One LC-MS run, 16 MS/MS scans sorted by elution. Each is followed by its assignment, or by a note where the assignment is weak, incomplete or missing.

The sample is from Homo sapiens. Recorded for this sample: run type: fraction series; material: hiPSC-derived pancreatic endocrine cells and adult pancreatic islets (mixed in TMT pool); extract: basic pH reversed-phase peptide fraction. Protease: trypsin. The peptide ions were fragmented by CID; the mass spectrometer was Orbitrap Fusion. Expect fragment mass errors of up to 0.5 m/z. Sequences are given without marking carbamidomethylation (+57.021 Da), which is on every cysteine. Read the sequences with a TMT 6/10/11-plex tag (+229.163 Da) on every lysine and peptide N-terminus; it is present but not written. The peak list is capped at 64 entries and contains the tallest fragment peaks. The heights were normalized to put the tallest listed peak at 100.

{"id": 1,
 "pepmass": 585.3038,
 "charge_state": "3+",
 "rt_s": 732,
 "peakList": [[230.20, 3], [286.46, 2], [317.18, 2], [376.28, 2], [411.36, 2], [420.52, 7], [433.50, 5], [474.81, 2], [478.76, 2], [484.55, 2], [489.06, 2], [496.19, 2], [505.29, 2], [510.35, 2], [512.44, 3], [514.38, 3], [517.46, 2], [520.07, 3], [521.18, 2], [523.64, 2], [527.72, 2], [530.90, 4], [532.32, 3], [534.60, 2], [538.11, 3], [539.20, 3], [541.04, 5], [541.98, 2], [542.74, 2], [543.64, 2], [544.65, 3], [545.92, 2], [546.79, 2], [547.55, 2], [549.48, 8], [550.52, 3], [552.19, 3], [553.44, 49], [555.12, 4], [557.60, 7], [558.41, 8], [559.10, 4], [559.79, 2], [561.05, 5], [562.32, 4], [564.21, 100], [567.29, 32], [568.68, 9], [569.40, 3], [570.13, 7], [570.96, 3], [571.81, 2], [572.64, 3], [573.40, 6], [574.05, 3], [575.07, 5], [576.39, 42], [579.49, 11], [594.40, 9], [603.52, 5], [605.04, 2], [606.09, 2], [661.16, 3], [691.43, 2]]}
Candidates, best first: {"SPPQM(ox)EGPDHGK": "98%"}
Monoisotopic mass: 1752.8871 Da
Mass error: +1.4 ppm
Matched intensity: 7%
Backbone bonds with an ion: 2 of 11
Order taken from the database: S1-Q4, M5-G11
Peak assignments: 376.28 (y(1)), 549.48 (y(8)-H2O 2+), 558.41 (y(8) 2+), 579.49 (p-H2O 3+)

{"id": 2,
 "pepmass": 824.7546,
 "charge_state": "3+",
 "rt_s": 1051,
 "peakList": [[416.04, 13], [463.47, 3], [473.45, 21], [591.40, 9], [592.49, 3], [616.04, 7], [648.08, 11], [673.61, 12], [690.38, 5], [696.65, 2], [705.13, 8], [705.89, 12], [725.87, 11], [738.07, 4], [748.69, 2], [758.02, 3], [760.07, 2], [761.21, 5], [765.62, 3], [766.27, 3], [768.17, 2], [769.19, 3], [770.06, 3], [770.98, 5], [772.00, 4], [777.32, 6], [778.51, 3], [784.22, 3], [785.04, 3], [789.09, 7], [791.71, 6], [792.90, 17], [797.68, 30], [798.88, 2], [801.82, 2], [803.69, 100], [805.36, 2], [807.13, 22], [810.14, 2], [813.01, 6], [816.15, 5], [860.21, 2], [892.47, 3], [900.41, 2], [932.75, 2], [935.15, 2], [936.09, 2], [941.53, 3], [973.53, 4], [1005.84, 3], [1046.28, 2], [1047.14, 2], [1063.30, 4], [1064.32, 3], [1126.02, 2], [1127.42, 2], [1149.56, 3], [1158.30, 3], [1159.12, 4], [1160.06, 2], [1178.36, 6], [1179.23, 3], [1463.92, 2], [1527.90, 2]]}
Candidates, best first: {"GKADDM(ox)SDDQGTSVQSK": "99%"}
Monoisotopic mass: 2471.2418 Da
Mass error: +0.1 ppm
Matched intensity: 28%
Backbone bonds with an ion: 9 of 16
Order taken from the database: G1-D4, M6-D8, Q15-K17
Peak assignments: 416.04 (b(4) 2+), 473.45 (b(5) 2+), 591.40 (y(3)), 592.49 (y(3) isotope), 648.08 (b(8) 2+), 690.38 (y(4)), 705.13 (b(9) 2+), 769.19 (b(10) 2+), 777.32 (y(5)), 778.51 (y(5) isotope), 797.68 (b(11) 2+), 941.53 (b(14) 2+), 1178.36 (y(9)), 1179.23 (y(9) isotope)

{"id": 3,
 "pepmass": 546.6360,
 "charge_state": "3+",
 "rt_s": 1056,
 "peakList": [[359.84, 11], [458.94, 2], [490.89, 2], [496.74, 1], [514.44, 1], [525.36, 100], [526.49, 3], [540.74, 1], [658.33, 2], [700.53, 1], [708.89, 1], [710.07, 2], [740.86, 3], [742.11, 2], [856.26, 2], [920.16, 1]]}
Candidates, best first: {"EVAEM(ox)DSVKR": "60%"}
Peak assignments: 359.84 (y(4) 2+), 490.89 (y(6) 2+), 658.33 (b(4))

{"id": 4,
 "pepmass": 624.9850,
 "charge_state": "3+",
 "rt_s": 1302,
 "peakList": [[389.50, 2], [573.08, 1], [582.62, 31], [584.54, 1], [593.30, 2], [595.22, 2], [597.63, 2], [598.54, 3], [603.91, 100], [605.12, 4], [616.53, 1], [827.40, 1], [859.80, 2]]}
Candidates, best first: {"SM(ox)ENIM(ox)EMNKR": "40%", "SM(ox)ENIMEM(ox)NKR": "15%"}
Peak assignments for the first candidate: none made

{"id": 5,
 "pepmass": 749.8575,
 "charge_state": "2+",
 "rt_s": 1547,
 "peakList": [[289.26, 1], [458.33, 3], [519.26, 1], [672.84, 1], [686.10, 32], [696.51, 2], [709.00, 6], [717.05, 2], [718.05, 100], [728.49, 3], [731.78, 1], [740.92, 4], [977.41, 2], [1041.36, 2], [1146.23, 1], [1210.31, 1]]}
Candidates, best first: {"LDVM(ox)M(ox)ETENR": "90%"}
Monoisotopic mass: 1497.7006 Da
Mass error: -0.1 ppm
Matched intensity: 26%
Backbone bonds with an ion: 3 of 9
Order taken from the database: L1-D2, V3-E6, T7-E8, N9-R10
Peak assignments: 289.26 (y(2)), 458.33 (b(2)), 519.26 (y(4)), 686.10 (b(4)-H2O), 740.92 (p-H2O 2+)

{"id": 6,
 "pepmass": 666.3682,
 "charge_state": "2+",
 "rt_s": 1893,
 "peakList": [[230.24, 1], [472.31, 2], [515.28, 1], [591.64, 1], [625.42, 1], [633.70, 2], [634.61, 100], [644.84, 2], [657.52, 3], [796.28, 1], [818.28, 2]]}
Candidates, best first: {"LEM(ox)SYSK": "60%"}
Peak assignments: 472.31 (b(2)), 657.52 (p-H2O 2+)

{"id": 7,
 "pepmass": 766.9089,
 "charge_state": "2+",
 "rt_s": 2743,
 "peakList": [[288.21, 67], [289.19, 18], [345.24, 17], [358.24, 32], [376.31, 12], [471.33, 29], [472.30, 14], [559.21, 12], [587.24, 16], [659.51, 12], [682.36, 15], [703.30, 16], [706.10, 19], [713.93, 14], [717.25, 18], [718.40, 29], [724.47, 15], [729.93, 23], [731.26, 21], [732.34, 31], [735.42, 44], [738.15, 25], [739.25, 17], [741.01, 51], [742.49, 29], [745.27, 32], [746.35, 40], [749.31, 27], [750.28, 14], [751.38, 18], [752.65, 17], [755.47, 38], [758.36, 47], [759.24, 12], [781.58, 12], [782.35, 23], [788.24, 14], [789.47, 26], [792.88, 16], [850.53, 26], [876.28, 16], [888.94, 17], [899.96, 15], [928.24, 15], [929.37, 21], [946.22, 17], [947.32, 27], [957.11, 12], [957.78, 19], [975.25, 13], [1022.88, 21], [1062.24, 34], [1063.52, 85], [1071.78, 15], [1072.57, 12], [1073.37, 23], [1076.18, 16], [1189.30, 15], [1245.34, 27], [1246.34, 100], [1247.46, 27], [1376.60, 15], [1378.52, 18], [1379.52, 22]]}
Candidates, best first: {"DLTSAASAPSDLR": "98%"}
Monoisotopic mass: 1531.8045 Da
Mass error: -0.8 ppm
Matched intensity: 14%
Backbone bonds with an ion: 6 of 12
Order taken from the database: L2-T3, S4-A5, S7-A8, P9-D11, L12-R13
Peak assignments: 288.21 (y(2)), 345.24 (b(1)), 559.21 (b(3)), 587.24 (y(5)), 717.25 (b(5)), 745.27 (y(7)), 788.24 (b(6)), 946.22 (b(8)), 1245.34 (b(11))

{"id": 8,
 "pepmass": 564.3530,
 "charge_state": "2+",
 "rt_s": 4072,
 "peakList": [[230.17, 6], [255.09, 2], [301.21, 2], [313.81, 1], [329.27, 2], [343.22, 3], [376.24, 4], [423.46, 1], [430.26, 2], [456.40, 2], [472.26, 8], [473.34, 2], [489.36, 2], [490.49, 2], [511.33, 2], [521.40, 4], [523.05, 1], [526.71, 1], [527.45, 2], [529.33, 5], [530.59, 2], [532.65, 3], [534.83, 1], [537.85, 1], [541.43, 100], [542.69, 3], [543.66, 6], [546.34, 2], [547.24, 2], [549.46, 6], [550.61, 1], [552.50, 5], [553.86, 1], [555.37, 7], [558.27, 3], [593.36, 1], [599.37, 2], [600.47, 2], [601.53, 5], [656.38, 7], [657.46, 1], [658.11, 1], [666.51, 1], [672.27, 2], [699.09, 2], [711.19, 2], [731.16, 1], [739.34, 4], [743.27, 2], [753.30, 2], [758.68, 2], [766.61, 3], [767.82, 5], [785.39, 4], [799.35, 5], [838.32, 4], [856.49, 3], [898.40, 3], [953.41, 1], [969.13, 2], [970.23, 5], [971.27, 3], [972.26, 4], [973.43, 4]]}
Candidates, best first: {"LLAESLPR": "99%"}
Monoisotopic mass: 1126.6913 Da
Mass error: +0.1 ppm
Matched intensity: 15%
Backbone bonds with an ion: 5 of 7
Order taken from the database: A3-E4, P7-R8
Peak assignments: 255.09 (y(2)-NH3), 343.22 (b(1)), 472.26 (y(4)), 473.34 (y(4) isotope), 555.37 (p-H2O 2+), 656.38 (b(4)), 657.46 (b(4) isotope), 672.27 (y(6)), 743.27 (b(5)), 785.39 (y(7)), 856.49 (b(6))

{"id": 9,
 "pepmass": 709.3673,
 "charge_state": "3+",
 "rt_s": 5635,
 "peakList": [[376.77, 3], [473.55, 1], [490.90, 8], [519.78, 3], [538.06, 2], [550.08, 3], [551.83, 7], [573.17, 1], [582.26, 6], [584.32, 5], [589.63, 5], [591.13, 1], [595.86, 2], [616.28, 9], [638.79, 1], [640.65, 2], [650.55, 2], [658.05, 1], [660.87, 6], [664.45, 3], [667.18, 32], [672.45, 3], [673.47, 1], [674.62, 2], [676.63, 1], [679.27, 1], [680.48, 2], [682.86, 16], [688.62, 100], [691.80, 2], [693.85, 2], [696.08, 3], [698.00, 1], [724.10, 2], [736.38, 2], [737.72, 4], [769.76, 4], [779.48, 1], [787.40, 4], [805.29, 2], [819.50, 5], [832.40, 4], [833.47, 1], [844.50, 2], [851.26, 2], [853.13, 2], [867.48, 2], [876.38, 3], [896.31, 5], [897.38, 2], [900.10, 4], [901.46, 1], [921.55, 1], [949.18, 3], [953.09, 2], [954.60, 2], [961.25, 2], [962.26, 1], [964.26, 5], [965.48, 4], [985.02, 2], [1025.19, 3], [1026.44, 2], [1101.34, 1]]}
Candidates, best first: {"VVM(ox)EFLHECM(ox)VNK": "90%"}
Monoisotopic mass: 2125.0776 Da
Mass error: +1.2 ppm
Matched intensity: 4%
Backbone bonds with an ion: 2 of 12
Order taken from the database: V1-E8, M10-K13
Peak assignments: 616.28 (b(8) 2+), 696.08 (b(9) 2+), 736.38 (y(4))

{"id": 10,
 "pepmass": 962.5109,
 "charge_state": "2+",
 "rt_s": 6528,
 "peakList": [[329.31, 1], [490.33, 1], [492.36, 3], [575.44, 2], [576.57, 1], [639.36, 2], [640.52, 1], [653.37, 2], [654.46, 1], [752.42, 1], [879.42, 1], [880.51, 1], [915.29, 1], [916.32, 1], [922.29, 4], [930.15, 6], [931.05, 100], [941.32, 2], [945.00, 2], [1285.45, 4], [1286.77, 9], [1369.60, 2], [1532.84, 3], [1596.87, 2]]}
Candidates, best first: {"VYM(ox)PCLYVYNK": "90%"}
Monoisotopic mass: 1923.0040 Da
Mass error: +1.7 ppm
Matched intensity: 6%
Backbone bonds with an ion: 5 of 10
Order taken from the database: V1-Y2, P4-Y7, N10-K11
Peak assignments: 490.33 (y(2)), 492.36 (b(2)), 639.36 (b(3)), 653.37 (y(3)), 654.46 (y(3) isotope), 752.42 (y(4))

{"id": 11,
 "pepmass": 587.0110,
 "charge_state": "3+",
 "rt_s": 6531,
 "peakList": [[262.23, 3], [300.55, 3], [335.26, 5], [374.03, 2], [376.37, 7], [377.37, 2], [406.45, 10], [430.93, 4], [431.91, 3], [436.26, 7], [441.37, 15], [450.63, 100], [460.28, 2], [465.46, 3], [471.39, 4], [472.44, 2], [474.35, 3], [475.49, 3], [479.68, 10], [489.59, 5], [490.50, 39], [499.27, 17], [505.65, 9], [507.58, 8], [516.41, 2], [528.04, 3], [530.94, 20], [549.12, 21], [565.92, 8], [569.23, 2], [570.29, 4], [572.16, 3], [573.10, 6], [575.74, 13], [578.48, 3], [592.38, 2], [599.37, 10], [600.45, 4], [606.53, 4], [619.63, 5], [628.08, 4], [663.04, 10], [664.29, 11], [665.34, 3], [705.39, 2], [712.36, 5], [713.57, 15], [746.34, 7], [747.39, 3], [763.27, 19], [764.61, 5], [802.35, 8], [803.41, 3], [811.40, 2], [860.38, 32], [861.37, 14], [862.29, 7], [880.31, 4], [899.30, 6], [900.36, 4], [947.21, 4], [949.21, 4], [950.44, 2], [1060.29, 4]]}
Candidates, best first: {"GAIQFNPPLSEK": "99%"}
Monoisotopic mass: 1758.0082 Da
Mass error: +1.7 ppm
Matched intensity: 42%
Backbone bonds with an ion: 8 of 11
Order taken from the database: G1-I3, S10-E11
Peak assignments: 376.37 (y(1)), 377.37 (y(1) isotope), 441.37 (y(6)-H2O 2+), 450.63 (y(6) 2+), 471.39 (b(3)), 479.68 (b(7) 2+), 575.74 (b(9)-H2O 2+ or b(9)-NH3 2+), 592.38 (y(3)), 599.37 (b(4)), 600.45 (b(4) isotope), 705.39 (y(4)), 746.34 (b(5)), 747.39 (b(5) isotope), 802.35 (y(5)), 803.41 (y(5) isotope), 860.38 (b(6)), 861.37 (b(6) isotope)

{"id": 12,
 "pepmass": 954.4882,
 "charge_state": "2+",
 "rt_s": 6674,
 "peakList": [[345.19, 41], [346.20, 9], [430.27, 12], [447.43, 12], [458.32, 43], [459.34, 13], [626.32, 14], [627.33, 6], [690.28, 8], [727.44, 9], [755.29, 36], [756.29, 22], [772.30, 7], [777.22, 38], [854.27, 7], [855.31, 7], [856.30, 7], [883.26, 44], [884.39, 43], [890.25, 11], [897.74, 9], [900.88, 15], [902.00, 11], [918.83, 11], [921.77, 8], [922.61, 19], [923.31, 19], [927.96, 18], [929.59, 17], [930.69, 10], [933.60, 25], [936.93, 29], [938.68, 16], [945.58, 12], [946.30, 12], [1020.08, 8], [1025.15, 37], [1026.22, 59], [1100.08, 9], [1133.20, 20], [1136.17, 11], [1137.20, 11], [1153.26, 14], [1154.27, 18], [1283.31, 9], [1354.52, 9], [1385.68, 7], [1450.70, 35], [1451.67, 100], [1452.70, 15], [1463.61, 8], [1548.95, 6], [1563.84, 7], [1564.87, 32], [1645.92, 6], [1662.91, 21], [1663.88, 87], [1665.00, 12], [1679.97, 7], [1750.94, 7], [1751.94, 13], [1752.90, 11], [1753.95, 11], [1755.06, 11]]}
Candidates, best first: {"DLPAEQPGSFLYDAR": "99%"}
Monoisotopic mass: 1906.9628 Da
Mass error: -0.5 ppm
Matched intensity: 31%
Backbone bonds with an ion: 6 of 14
Order taken from the database: P3-A4, P7-D13, A14-R15
Peak assignments: 345.19 (b(1)), 430.27 (a(2)), 458.32 (b(2)), 459.34 (b(2) isotope), 626.32 (b(4)), 627.33 (b(4) isotope), 727.44 (a(5)), 755.29 (b(5)), 756.29 (b(5) isotope), 854.27 (y(7)-NH3), 883.26 (b(6)), 945.58 (p-H2O 2+), 946.30 (p-NH3 2+), 1025.15 (y(9)), 1450.70 (y(13)), 1563.84 (y(14)), 1645.92 (b(13)-NH3), 1662.91 (b(13))

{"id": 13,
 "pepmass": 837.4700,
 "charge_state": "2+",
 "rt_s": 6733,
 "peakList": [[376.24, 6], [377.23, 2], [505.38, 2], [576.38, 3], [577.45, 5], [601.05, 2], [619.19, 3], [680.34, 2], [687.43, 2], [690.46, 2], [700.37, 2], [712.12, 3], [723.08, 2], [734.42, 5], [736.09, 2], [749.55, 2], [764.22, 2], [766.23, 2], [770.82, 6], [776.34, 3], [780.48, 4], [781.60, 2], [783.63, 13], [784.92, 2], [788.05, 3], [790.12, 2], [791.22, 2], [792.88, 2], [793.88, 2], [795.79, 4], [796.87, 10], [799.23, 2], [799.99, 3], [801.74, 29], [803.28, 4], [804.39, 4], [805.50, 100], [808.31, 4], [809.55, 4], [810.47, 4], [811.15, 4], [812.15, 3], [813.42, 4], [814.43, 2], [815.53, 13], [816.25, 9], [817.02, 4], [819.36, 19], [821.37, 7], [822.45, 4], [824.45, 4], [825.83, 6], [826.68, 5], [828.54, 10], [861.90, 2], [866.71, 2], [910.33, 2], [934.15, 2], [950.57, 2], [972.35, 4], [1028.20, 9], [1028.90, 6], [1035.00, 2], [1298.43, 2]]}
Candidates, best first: {"ELFQYM(ox)LQK": "90%"}
Monoisotopic mass: 1672.9264 Da
Mass error: -0.6 ppm
Matched intensity: 5%
Backbone bonds with an ion: 1 of 8
Order taken from the database: E1-Q8
Peak assignments: 376.24 (y(1)), 377.23 (y(1) isotope), 828.54 (p-H2O 2+)

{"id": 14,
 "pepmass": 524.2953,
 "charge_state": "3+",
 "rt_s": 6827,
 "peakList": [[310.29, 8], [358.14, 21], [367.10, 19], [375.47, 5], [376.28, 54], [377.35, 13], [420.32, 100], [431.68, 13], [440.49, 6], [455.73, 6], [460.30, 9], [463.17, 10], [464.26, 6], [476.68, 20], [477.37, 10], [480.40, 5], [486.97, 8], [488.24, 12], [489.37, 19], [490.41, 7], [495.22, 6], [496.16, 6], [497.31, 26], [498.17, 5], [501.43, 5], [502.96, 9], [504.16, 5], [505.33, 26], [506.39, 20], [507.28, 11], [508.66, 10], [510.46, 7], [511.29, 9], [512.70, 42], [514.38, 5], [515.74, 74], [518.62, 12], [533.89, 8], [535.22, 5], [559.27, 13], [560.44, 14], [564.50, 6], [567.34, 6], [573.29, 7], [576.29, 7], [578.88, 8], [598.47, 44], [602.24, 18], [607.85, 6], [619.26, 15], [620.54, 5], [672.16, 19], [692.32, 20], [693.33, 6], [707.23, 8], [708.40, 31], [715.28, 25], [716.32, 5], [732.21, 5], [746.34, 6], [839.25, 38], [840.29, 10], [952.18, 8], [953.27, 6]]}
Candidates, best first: {"YWLM(ox)LNEK": "99%"}
Monoisotopic mass: 1569.8631 Da
Mass error: +0.6 ppm
Matched intensity: 41%
Backbone bonds with an ion: 5 of 7
Order taken from the database: Y1-L3
Peak assignments: 367.10 (y(4) 2+), 376.28 (y(1)), 377.35 (y(1) isotope), 420.32 (b(4) 2+), 476.68 (b(5) 2+), 505.33 (y(2)), 518.62 (p-H2O 3+), 533.89 (b(6) 2+), 598.47 (b(7) 2+), 602.24 (y(3)-NH3), 619.26 (y(3)), 692.32 (b(3)), 693.33 (b(3) isotope), 839.25 (b(4)), 840.29 (b(4) isotope)

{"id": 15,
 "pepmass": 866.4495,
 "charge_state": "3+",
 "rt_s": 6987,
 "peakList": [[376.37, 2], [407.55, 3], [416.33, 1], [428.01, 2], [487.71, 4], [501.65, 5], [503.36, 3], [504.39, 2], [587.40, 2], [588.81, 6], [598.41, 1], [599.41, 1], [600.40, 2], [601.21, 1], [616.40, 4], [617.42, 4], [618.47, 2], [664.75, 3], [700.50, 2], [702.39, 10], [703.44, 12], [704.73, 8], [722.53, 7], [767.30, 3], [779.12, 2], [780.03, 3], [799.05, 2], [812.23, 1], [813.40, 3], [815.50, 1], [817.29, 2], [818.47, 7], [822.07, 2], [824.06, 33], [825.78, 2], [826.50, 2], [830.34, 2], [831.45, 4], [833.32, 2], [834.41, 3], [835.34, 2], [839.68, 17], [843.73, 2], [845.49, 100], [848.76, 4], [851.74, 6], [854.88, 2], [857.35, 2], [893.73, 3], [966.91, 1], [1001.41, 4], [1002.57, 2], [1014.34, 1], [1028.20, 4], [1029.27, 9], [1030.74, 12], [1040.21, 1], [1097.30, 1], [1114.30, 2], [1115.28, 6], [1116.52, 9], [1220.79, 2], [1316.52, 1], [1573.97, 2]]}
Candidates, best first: {"KLPGFPTQDDEVM(ox)M(ox)LTER": "90%"}
Monoisotopic mass: 2596.3283 Da
Mass error: -0.6 ppm
Matched intensity: 2%
Backbone bonds with an ion: 3 of 17
Order taken from the database: K1-L2, P3-F5, P6-V12, M13-R18
Peak assignments: 700.50 (b(2)), 799.05 (y(13) 2+), 893.73 (b(12) 2+)

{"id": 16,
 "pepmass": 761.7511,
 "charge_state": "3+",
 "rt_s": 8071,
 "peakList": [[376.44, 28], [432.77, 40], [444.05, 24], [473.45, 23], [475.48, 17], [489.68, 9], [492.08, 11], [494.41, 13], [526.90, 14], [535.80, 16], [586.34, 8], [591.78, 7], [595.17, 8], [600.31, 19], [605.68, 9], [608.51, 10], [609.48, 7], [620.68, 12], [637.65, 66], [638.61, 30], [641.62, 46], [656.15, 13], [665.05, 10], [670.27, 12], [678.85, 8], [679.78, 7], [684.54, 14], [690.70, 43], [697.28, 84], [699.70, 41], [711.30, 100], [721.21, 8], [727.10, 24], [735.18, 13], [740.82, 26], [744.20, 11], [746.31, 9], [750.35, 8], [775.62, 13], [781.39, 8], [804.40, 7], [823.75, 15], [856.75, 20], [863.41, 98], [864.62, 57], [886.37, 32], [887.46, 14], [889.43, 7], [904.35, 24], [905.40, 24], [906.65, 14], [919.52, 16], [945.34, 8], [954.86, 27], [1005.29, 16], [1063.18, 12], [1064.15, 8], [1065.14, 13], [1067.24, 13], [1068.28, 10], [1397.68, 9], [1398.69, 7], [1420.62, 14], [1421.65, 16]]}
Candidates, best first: {"QIHLM(ox)NSFGFPQYVK": "99%"}
Monoisotopic mass: 2282.2287 Da
Mass error: +1.2 ppm
Matched intensity: 30%
Backbone bonds with an ion: 7 of 14
Order taken from the database: Q1-H3, L4-N6, S7-G9, P11-Q12
Peak assignments: 376.44 (y(1)), 475.48 (y(2)), 492.08 (b(6) 2+), 608.51 (b(3)), 637.65 (b(9) 2+), 699.70 (y(10)-H2O 2+), 711.30 (b(10) 2+), 823.75 (b(12) 2+), 863.41 (y(5)), 954.86 (b(14) 2+ or y(14)-H2O 2+)